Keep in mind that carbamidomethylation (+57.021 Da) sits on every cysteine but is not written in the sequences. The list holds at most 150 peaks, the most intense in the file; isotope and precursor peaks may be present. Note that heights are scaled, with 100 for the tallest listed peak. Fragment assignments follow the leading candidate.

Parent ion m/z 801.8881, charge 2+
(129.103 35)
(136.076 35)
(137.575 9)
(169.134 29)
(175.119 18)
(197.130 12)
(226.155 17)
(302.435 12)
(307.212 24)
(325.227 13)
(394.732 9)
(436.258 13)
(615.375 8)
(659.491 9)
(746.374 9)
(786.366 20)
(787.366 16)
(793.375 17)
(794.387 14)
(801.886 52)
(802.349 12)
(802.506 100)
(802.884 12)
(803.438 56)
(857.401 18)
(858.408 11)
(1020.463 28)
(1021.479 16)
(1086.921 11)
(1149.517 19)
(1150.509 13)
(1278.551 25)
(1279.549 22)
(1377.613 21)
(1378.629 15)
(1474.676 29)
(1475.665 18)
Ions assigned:
136.076,imm Y
169.134,PV-CO internal
175.119,y1
197.130,PV internal
226.155,b2
307.212,b3-H2O
325.227,b3
436.258,b4-H2O
746.374,b6
786.366,y6
787.366,y6 M+1
793.375,parent-NH3^2
801.886,parent^2
857.401,y7
858.408,y7 M+1
1020.463,y8
1149.517,y9
1278.551,y10
1279.549,y10 M+1
1377.613,y11
1474.676,y12
Candidates: {"KPVEEYANCH[+15.9949]LAR": 0.70}

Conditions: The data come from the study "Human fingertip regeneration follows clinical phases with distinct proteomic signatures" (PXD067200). Organism: Homo sapiens. Sample details: material: wound fluid; clinical group: fingertip amputation wound; treatment: silicone finger cap. For digestion, trypsin was used. Mass spectrometer: Q Exactive HF.